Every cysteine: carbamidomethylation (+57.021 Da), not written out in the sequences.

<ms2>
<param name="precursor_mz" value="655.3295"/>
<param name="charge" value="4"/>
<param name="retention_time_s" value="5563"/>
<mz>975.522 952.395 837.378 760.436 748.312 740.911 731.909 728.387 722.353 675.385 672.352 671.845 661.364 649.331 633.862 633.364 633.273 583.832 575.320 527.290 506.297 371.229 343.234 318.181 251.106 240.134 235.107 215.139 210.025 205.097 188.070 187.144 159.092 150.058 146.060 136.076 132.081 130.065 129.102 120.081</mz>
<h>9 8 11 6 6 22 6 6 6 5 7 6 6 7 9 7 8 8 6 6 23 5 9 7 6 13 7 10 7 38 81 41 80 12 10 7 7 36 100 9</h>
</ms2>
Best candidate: TLKYPIEHGIITNWDDM[+15.9949]EKIW
How sure: 99%
Monoisotopic mass: 2617.2887 Da
Precursor mass error: +0.1 ppm
Explained intensity: 43%
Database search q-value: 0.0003
Observed mass: 2617.289 Da
Residues the ladder does not order: T1-L2, P5-I11, T12-N13, W14-D15, E18-K19
Marked peaks: 159.092 is Imm-W | 187.144 is a_2 | 205.097 is y_1 | 506.297 is b_4 | 740.911 is b_13++ | 837.378 is y_6 | 215.139 is b_2 | 633.862 is b_11++ isotope | 343.234 is b_3 | 318.181 is y_2 | 136.076 is Imm-Y | 633.364 is b_11++ | 722.353 is y_5 | 575.320 is y_4 | 731.909 is b_13-H2O++ | 371.229 is int. EKI

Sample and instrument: Sample: Homo sapiens. Recorded for this sample: material: prefrontal cortex, sarkosyl-insoluble filament extract; clinical group: FTLD-TDP type C; extract: sarkosyl-insoluble, chymotrypsin digest; fraction: 1. The protease here was chymotrypsin. Fragmentation was carried out by HCD, with Q Exactive Plus as the instrument.